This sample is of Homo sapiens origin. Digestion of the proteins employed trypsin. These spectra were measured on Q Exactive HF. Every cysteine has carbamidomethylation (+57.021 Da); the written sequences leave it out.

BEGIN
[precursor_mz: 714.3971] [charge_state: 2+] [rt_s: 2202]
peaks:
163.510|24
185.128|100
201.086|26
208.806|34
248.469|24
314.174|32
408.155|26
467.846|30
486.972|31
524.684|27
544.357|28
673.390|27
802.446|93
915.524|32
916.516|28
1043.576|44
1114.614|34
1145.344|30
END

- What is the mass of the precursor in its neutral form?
  1426.780 Da [(m/z − 1.00728) × 2].

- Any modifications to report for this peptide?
  The answer is no.

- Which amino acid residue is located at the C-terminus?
  Lysine (K)

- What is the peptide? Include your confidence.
  1. LAEAQIEELRQK | very high, 99%

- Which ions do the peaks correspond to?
  185.128: b2, 201.086: internal AE, 314.174: b3, 544.357: y4, 673.390: y5, 802.446: y6, 915.524: y7, 1043.576: y8, 1114.614: y9

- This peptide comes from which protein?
  Diablo IAP-binding mitochondrial protein (DIABLO, Q9NR28), residues 208 to 219.

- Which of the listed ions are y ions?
  y4, y5, y6, y7, y8 and y9.

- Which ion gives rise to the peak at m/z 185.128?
  At m/z 185.128 the ion is b2, which denotes the first 2 residues (LA), charge 1+.

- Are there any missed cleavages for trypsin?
  1: after R10.